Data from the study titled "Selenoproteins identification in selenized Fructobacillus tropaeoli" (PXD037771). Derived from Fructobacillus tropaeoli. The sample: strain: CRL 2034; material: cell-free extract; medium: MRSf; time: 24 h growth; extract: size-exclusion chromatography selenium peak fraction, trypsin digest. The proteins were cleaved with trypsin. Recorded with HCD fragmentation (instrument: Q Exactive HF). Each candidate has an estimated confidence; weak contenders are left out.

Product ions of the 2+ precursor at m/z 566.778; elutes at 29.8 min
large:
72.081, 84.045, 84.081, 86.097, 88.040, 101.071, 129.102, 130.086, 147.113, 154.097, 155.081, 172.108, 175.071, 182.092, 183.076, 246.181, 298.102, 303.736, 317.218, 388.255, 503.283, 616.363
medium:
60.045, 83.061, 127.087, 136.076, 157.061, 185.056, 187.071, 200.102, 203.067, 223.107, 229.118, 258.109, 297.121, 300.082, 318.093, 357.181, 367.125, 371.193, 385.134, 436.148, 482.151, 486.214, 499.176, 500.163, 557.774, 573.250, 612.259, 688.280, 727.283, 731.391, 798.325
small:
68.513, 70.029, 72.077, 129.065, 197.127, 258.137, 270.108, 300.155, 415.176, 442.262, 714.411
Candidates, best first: {"QADSDIDAAVK": "confident, 99%"}
Mods: none
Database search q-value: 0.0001
Protein's organism: Fructobacillus tropaeoli
Measured neutral mass: 1131.541 Da
Peak labels:
y(1) 147.113
y(2) 246.181
y(3) 317.218
y(4) 388.255
y(5) 503.283
y(6) 616.363
y(7) 731.391
b(2) 200.102
y(1)-18 129.102
y(1)-17 130.086
b(2)-18 182.092
b(2)-17 183.076
b(3)-18 297.121
b(3)-17 298.102
b(4)-17 385.134
b(5)-18 499.176
b(5)-17 500.163
b(6)-18 612.259
b(7)-18 727.283
b(8)-18 798.325
a(1) 101.071
a(2) 172.108
parent-18^2+ 557.774
internal-DS-28 175.071
internal-DS-18 185.056
internal-AD 187.071
internal-DS 203.067
internal-DI 229.118
internal-DAA 258.109
internal-DSD-18 300.082
internal-IDA 300.155
internal-DSD 318.093
internal-IDAA 371.193
imm. S 60.045
imm. V 72.081
imm. Q-17 84.045
imm. K-17 84.081
imm. L/I 86.097
imm. D 88.040